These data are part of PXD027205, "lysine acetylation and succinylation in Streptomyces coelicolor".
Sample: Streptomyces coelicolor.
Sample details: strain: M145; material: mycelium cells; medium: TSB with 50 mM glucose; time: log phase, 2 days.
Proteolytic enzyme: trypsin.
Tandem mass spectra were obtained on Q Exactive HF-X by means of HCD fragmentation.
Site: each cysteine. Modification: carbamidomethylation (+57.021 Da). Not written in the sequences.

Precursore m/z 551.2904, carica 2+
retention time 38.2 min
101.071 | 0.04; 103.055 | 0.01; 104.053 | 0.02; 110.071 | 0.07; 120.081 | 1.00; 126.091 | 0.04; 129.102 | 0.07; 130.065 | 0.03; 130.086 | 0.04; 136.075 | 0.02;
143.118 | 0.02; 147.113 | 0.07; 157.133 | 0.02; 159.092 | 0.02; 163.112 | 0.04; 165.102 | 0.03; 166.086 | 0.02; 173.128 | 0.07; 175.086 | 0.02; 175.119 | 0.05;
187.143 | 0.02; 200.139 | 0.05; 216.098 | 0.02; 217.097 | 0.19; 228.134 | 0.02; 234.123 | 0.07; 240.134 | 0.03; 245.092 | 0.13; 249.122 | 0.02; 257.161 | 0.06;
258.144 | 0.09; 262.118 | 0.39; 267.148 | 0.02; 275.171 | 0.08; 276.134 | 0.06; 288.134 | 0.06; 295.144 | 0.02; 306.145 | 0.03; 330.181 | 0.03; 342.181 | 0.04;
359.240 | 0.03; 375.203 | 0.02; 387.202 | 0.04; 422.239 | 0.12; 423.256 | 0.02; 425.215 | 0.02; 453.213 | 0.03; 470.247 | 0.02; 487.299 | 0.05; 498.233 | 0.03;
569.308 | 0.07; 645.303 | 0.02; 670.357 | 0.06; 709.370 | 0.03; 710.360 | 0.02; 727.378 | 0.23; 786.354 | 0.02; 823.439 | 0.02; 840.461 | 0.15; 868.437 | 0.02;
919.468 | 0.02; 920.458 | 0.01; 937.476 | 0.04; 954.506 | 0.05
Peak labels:
m/z 147.11: y1
m/z 275.17: y2
m/z 422.24: y3
m/z 569.31: y4
m/z 670.36: y5
m/z 727.38: y6
m/z 840.46: y7
m/z 954.51: y8
m/z 262.12: b2
m/z 375.20: b3
m/z 129.10: y1-18
m/z 130.09: y1-17
m/z 257.16: y2-18
m/z 258.14: y2-17
m/z 709.37: y6-18
m/z 823.44: y7-17
m/z 937.48: y8-17
m/z 245.09: b2-17
m/z 234.12: a2
m/z 200.14: int. NL-28
m/z 228.13: int. NL
m/z 249.12: int. TF
m/z 267.15: int. FF-28
m/z 276.13: int. FQ
m/z 288.13: int. GTF-18
m/z 295.14: int. FF
m/z 306.15: int. GTF
m/z 453.21: int. GTFF
m/z 101.07: imm. Q
m/z 120.08: imm. F
Peptide matches: {"FNLGTFFQK": 0.99}
Modified residues: none
Monoisotopic mass: 1100.5655 Da
Precursor error: +0.7 ppm
Explained intensity: 74%
Backbone bonds with an ion: 8 of 8
Source protein: Dihydrolipoyl dehydrogenase (pdhL, Q9S2Q6)
Location: 254-262
Precursor neutral mass: 1100.566 Da
Order not shown by the fragments: none